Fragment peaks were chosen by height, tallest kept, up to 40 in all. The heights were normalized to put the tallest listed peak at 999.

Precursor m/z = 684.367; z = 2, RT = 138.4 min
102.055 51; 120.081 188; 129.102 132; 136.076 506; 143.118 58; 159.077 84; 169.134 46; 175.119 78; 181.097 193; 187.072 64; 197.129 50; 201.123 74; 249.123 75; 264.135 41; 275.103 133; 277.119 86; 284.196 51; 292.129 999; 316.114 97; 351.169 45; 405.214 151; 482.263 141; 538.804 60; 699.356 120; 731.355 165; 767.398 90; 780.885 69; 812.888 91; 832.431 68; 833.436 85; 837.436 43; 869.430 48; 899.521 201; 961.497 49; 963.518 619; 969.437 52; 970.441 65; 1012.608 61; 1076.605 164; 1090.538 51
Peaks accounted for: 351.169 y(3) +M[+15.9949]GK, 767.398 y(7), 963.518 y(9) +PV, 482.263 y(9) 2+, 1076.605 y(10) +L, 538.804 y(10) 2+, 292.129 b(2) +YQ, 405.214 b(3) +L, 129.102 y(1)-H2O, 899.521 y(9)-CH4SO, 1012.608 y(10)-CH4SO, 275.103 b(2)-NH3, 264.135 a(2), 169.134 int. PV-CO, 197.129 int. PV, 201.123 int. VT, 136.076 Imm-Y
Top candidate: YQLPVTTTLM[+15.9949]GK
Conf.: 0.90
Not ruled out: none in contention
Mods: oxidation on M10
Formula: C61H102N14O19S
Calculated monoisotopic mass: 1366.7166 Da
Explained intensity: 65%
Order not fixed by the main ion series: Y1-Q2, P4-V5, T6-L9, M10-K12

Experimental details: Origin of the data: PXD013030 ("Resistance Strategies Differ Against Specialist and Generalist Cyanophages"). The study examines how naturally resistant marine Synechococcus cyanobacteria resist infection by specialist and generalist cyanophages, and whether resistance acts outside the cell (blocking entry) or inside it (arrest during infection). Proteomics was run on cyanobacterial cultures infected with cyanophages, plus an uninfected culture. Conditions of this sample: organism: Synechococcus; treatment: cyanophage infection. Proteolysis was carried out with trypsin. The instrument in this experiment was Q Exactive; ions were fragmented by HCD.